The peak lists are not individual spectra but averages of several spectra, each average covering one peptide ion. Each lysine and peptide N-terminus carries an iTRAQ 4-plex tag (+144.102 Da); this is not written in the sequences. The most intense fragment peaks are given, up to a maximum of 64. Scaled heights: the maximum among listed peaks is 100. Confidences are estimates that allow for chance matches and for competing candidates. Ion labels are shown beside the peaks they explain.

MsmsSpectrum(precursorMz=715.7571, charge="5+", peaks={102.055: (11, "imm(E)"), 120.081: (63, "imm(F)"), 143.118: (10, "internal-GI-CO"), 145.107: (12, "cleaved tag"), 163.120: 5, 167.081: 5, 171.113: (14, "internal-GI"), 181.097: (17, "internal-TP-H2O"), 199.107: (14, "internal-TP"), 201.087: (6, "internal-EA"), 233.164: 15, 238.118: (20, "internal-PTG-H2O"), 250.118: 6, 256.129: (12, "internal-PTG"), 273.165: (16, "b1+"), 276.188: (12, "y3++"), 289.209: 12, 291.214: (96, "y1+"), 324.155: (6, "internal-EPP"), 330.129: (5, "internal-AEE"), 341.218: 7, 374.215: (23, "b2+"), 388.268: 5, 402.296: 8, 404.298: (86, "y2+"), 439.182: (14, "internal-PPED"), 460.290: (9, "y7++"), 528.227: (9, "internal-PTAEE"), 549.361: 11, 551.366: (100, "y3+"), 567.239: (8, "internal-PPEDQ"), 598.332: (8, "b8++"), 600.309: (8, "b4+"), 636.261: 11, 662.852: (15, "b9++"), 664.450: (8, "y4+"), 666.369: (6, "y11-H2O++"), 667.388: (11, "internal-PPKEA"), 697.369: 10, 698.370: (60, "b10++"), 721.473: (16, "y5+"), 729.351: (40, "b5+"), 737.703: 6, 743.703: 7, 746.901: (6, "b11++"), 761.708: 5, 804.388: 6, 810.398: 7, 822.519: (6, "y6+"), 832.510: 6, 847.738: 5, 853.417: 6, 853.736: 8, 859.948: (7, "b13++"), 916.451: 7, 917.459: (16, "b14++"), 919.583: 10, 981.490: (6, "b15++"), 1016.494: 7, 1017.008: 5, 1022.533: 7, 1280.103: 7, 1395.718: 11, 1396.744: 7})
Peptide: QTPEEPPKEAPPEDQS(+79.97)PTAEEPTGIFLK - likely; alternatively QTPEEPPKEAPPEDQSPT(+79.97)AEEPTGIFLK - long shot
These differ only in where the modification sits.
From protein: Myosin-binding protein C, fast-type (Mybpc2, Q5XKE0); Residues: 25-52

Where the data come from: In terms of species, the sample is from Mus musculus. Precursors were fragmented using HCD.